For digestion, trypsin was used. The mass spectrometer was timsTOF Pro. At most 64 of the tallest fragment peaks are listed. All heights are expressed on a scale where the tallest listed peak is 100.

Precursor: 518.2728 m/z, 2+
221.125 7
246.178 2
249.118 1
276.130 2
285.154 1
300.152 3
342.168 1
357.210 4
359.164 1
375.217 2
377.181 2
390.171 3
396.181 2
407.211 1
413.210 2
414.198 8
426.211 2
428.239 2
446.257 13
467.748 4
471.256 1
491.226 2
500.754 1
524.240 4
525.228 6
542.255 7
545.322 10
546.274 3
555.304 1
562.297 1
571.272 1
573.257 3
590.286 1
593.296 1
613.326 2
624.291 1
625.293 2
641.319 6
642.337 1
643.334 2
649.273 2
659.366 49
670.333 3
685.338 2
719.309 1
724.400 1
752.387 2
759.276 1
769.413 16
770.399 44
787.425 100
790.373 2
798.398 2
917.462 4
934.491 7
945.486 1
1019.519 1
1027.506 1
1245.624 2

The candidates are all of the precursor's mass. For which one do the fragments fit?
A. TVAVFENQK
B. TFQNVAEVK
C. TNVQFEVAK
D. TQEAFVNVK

Choose B, TFQNVAEVK. The counts of b and y ions that match are 2 for A, 12 for B, 4 for C and 4 for D.

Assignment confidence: near certain, 99%
Peak labels: y7+ 787.425, y6+ 659.366, y7-NH3+ 770.399, y7-H2O+ 769.413, y4+ 446.257, y5+ 545.322, internal-NVAE 414.198, a2+ 221.125, y8+ 934.491, y3-H2O+ 357.210, y8-NH3+ 917.462, y8++ 467.748, internal-VAE 300.152, b5-NH3+ 573.257, internal-FQN 390.171, b3+ 377.181, b7+ 790.373, y3+ 375.217, internal-QNVA 413.210, y4-H2O+ 428.239, b4+ 491.226, internal-FQ 276.130, y2+ 246.178, b5+ 590.286, b2+ 249.118, y6-NH3+ 642.337, a5+ 562.297, internal-NVA 285.154, b3-H2O+ 359.164